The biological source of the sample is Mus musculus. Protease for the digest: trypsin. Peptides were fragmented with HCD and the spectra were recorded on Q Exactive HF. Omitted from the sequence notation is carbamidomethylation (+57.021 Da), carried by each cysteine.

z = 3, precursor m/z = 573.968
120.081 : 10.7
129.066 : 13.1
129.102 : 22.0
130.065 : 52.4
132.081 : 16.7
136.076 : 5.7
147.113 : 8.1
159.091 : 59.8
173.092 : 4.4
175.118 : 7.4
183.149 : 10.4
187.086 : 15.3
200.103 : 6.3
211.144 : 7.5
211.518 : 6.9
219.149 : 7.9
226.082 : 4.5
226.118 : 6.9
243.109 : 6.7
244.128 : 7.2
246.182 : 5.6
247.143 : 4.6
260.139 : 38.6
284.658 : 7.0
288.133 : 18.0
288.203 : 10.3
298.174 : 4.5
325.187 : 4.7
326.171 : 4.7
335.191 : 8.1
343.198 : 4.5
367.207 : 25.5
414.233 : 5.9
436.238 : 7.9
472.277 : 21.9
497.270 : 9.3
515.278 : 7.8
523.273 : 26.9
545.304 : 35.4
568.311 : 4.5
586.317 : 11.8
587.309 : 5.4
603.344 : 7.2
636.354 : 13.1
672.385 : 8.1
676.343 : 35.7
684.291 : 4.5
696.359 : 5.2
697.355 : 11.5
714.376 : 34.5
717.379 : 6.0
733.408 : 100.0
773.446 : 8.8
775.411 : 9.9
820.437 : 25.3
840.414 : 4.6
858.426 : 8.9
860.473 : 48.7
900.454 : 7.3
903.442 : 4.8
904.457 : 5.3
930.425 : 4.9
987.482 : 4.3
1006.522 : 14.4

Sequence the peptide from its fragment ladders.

The precursor at m/z 573.968, charge 3+, has a neutral mass of 1718.882 Da.

Take water plus a proton (19.018) as the start and read the y series from the C-terminus:
y1 147.113: +128.095 = K
y3 335.191: +188.078 = perhaps G + M, or S + T (order unknown)
y4 436.238: +101.047 = T
y5 523.273: +87.035 = S
y6 636.354: +113.081 = L/I
y7 733.408: +97.054 = P
y8 820.437: +87.029 = S
y9 1006.522: +186.085 = W
Intact peptide (MH+) less the final y ion: 713.37 = a stretch that the mass alone does not identify

b series, N-terminal residue first, counted from a proton (1.007):
b2 244.128: +243.121 = perhaps D + K, or G + W, or R + S (order unknown)
b3 343.198: +99.070 = V
b4 414.233: +71.035 = A
b5 515.278: +101.045 = T
b6 586.317: +71.039 = A
b7 714.376: +128.059 = Q
b8 900.454: +186.078 = W
b9 987.482: +87.028 = S

Combined: [243.121 Da]VATAQWSPLST[188.078 Da]K. These steps give only the mass of each gap. Each L may be isoleucine.

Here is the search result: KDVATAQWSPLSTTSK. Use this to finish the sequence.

The gap of 243.121 is KD, calculated 243.122.
The gap of 188.078 is TS, calculated 188.080.
The peptide's calculated mass is 1718.884 Da.

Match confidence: 0.99
Fragment assignments: y1-H2O = 129.102; y1 = 147.113; y3-H2O²⁺ = 159.091; internal-AT = 173.092; internal-PL-CO = 183.149; internal-AQ = 200.103; internal-PL = 211.144; b2-H2O = 226.118; b2 = 244.128; b6-H2O²⁺ = 284.658; internal-SPL = 298.174; b3-H2O = 325.187; b3-NH3 = 326.171; y3 = 335.191; b3 = 343.198; y7²⁺ = 367.207; b4 = 414.233; y4 = 436.238; b5-H2O = 497.270; b5 = 515.278; y5 = 523.273; b6-H2O = 568.311; b6 = 586.317; y6 = 636.354; b7-H2O = 696.359; b7-NH3 = 697.355; b7 = 714.376; y7 = 733.408; y8 = 820.437; b8 = 900.454; b9 = 987.482; y9 = 1006.522